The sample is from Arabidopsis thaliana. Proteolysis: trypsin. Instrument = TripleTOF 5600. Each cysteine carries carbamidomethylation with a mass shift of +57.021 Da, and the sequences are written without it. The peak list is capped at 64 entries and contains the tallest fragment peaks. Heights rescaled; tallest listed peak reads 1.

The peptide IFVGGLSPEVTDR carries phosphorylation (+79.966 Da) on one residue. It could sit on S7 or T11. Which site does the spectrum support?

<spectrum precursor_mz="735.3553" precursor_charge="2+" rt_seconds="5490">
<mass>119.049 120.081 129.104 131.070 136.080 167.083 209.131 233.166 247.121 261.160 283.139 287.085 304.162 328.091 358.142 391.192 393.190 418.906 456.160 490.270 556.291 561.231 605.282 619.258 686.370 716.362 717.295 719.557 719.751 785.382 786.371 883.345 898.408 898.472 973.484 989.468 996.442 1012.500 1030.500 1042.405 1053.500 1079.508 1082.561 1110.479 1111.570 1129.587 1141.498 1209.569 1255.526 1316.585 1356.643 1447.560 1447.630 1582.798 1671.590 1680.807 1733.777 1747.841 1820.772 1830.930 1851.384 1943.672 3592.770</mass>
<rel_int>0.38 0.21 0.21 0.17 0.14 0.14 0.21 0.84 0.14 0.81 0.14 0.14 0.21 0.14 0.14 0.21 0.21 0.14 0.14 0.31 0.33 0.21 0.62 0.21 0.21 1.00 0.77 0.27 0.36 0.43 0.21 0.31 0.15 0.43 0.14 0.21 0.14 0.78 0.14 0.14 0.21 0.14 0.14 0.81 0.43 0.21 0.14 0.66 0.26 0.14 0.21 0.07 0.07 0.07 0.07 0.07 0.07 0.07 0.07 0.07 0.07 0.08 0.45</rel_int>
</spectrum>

Assigned site S7: IFVGGLS(+79.97)PEVTDR. Modification at S7 explains y3 at 391.192, y4 at 490.270 and y6 at 716.362; modification at T11 does not.

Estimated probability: 99%
Fragment matches:
* 716.362 = y6
* 233.166 = a2
* 1110.479 = y10
* 261.160 = b2
* 1012.500 = y10-H3PO4
* 1209.569 = y11
* 605.282 = y11 2+
* 898.472 = y8-H3PO4
* 1111.570 = y11-H3PO4
* 785.382 = y7-H3PO4
* 556.291 = y11-H3PO4 2+
* 883.345 = y7
* 490.270 = y4
* 120.081 = immonium F
* 391.192 = y3
* 393.190 = y7-H3PO4 2+
* 1356.643 = y12
* 686.370 = precursor-H3PO4 2+
* 996.442 = y8
* 1079.508 = b10